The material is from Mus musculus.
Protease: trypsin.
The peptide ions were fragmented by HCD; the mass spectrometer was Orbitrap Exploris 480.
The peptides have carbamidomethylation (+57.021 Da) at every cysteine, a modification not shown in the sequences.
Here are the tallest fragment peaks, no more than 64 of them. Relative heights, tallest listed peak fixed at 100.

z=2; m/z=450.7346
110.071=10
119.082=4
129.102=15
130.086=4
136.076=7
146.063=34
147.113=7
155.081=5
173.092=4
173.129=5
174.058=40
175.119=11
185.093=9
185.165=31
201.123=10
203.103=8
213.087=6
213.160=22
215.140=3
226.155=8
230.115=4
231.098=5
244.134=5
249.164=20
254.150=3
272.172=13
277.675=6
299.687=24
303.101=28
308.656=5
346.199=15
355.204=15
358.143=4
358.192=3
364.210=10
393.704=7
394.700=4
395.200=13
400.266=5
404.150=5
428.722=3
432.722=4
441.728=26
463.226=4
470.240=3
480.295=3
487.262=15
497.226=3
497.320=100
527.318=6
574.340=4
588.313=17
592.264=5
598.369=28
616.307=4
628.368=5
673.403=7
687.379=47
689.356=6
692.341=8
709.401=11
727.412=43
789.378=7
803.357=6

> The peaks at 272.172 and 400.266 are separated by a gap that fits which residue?
The residue mass of lysine (K) is 128.095, which matches the gap of 128.094.

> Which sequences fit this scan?
(ac)-METPKPR, 99%

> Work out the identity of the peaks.
y1 +R at 175.119 | y2 +P at 272.172 | y3 +K at 400.266 | y4 +P at 497.320 | y4^2 at 249.164 | y5 +T at 598.369 | y5^2 at 299.687 | y6 +E at 727.412 | y6^2 at 364.210 | b1 +(ac)-M at 174.058 | b2 +E at 303.101 | b3 +T at 404.150 | y4-NH3 at 480.295 | y6-H2O at 709.401 | y6-H2O^2 at 355.204 | a1 at 146.063 | prec-H2O^2 at 441.728 | int ET-CO at 203.103 | int ET-H2O at 213.087 | int PK at 226.155 | int ET at 231.098

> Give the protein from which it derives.
Interferon regulatory factor 3 (Irf3, P70671), residues 1 to 7.

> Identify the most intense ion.
The peak at m/z 497.320 belongs to y4, i.e. the last 4 residues (PKPR), charge 1+.

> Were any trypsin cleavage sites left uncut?
There are none.

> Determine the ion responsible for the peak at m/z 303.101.
At m/z 303.101: b2, corresponding to the first 2 residues (ME), charge 1+.